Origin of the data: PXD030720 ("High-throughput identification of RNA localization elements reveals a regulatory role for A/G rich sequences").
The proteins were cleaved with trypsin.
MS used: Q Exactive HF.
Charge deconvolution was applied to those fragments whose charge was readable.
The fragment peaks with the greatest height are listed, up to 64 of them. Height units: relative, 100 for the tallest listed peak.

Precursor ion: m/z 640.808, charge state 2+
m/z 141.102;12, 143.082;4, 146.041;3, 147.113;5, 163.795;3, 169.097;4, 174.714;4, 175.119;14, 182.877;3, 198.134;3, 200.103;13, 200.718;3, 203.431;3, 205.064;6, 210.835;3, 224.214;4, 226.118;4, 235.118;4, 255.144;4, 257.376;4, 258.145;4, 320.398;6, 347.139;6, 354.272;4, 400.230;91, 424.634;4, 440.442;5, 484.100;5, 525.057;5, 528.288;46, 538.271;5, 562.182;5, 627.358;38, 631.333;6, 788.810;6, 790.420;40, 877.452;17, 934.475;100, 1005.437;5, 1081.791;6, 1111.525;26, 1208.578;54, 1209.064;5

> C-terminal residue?
R = arginine.

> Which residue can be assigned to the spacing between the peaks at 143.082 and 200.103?
A gap of 57.021 fits glycine (G), residue mass 57.021.

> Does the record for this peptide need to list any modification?
The answer is yes: oxidation on M4.

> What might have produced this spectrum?
- AAGM[+15.9949]GSYVQPQR | 99%

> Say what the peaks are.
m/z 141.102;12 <none>, 143.082;4 <b2>, 146.041;3 <none>, 147.113;5 <none>, 163.795;3 <none>, 169.097;4 <none>, 174.714;4 <none>, 175.119;14 <y1>, 182.877;3 <none>, 198.134;3 <none>, 200.103;13 <b3>, 200.718;3 <none>, 203.431;3 <none>, 205.064;6 <int. GM[+15.9949]>, 210.835;3 <none>, 224.214;4 <none>, 226.118;4 <int. QP>, 235.118;4 <none>, 255.144;4 <none>, 257.376;4 <none>, 258.145;4 <none>, 320.398;6 <none>, 347.139;6 <b4>, 354.272;4 <none>, 400.230;91 <y3>, 424.634;4 <none>, 440.442;5 <none>, 484.100;5 <none>, 525.057;5 <none>, 528.288;46 <y4>, 538.271;5 <none>, 562.182;5 <none>, 627.358;38 <y5>, 631.333;6 <none>, 788.810;6 <none>, 790.420;40 <y6>, 877.452;17 <y7>, 934.475;100 <y8>, 1005.437;5 <none>, 1081.791;6 <none>, 1111.525;26 <none>, 1208.578;54 <none>, 1209.064;5 <none>

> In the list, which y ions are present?
y1, y3, y4, y5, y6, y7 and y8.